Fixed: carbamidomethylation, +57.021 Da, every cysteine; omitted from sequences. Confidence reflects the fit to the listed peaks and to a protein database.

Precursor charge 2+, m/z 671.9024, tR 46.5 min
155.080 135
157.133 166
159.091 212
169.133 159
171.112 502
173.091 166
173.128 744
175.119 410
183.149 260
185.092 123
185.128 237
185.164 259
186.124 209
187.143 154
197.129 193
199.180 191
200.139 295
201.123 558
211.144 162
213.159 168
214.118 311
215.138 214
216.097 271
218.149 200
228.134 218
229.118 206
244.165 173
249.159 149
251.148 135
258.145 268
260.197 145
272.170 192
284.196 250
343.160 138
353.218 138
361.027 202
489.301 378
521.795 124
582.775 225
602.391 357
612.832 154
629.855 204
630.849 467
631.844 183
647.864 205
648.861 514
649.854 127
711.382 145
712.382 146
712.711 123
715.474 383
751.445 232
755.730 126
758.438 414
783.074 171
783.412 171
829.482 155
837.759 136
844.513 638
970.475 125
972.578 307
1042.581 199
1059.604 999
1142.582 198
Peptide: LGISQEIISALAK (secure, 99%)
Modifications: none; Calculated mass: 1341.7868 Da; Precursor error: +2.6 ppm; Cleavages seen: 8 of 12; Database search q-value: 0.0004; Protein match: DEAD-box ATP-dependent RNA helicase 53-like (LOC104221626, A0A1U7W9U7); Neutral mass: 1341.790 Da
Labelled peaks: 171.112 b2+; 200.139 y2-H2O+; 201.123 y2-NH3+; 218.149 y2+; 258.145 internal GIS; 284.196 b3+; 353.218 b4-H2O+; 489.301 y5+; 521.795 y10-NH3++; 602.391 y6+; 715.474 y7+; 844.513 y8+; 972.578 y9+; 1042.581 y10-NH3+; 1059.604 y10+

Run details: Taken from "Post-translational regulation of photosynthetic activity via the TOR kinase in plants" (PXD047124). Sample from Nicotiana benthamiana. Experimental condition: material: leaf; treatment: AZD-8055 (TOR inhibitor); dose: 10 µM. Peptides were produced with trypsin as the protease. MS instrument: Q Exactive | fragmentation: HCD.